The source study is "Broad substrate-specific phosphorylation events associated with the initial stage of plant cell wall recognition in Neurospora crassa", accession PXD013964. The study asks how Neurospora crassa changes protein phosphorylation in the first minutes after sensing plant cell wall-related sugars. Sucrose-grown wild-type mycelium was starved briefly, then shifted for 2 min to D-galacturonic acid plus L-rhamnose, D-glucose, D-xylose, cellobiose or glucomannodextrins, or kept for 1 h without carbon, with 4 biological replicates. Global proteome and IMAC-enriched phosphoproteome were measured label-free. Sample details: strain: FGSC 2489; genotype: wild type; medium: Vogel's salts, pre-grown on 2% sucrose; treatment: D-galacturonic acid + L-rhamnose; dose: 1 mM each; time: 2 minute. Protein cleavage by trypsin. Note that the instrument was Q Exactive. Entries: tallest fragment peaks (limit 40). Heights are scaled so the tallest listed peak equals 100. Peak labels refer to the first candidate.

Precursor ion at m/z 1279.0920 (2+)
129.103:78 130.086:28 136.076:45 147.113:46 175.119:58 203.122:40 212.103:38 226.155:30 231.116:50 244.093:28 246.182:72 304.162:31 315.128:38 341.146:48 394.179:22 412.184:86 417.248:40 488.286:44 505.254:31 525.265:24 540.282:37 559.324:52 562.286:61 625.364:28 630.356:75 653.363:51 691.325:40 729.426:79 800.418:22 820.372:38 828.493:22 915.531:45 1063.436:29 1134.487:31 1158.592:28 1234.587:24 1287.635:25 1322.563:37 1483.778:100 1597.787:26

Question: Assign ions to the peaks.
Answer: 175.119 -> y_1 +R, 304.162 -> y_2 +E, 417.248 -> y_3 +I, 488.286 -> y_4 +A, 559.324 -> y_5 +A, 630.356 -> y_6 +A, 729.426 -> y_7 +V, 828.493 -> y_8 +V, 915.531 -> y_9 +S, 1483.778 -> y_14, 231.116 -> b_2 +MV, 394.179 -> b_3 +Y, 203.122 -> a_2, 212.103 -> NP internal, 244.093 -> EN internal, 136.076 -> imm Y

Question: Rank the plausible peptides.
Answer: MVYSTC(cam)SMNPVENESVVAAAIER
Estimated probability: 99%

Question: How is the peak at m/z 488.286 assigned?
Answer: What appears at m/z 488.286 is y_4, namely the last 4 residues (AIER), charge 1+.

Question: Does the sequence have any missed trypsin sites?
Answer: It has none.

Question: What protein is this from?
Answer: Methyltransferase (NCU05301, Q7S8Z9), residues 385 to 407.